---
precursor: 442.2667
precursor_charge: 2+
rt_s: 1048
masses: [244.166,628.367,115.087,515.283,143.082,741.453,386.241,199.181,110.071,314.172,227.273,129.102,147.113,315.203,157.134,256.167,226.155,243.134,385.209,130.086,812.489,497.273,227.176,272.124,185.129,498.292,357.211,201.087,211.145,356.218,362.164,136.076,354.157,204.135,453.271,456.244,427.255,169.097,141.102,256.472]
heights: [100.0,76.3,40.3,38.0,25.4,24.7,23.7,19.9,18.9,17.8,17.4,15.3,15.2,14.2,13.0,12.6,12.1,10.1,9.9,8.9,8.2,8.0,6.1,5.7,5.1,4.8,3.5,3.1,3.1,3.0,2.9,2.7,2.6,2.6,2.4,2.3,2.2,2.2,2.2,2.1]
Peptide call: AALIEKQ(-nh3)K
ID confidence: moderate, 65%
Measured neutral mass: 882.519 Da
Explained peaks: 147.113 y1, 386.241 y3, 515.283 y4, 628.367 y5, 741.453 y6, 812.489 y7, 143.082 b2, 256.167 b3, 498.292 b5, 129.102 y1-H2O, 130.086 y1-NH3, 497.273 y4-H2O, 115.087 a2, 157.134 internal-AL-CO, 185.129 internal-AL, 199.181 internal-LI-CO, 227.176 internal-LI, 243.134 internal-IE, 356.218 internal-LIE, 427.255 internal-ALIE

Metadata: Enzyme used for proteolysis: trypsin. Peptide fragmentation: HCD.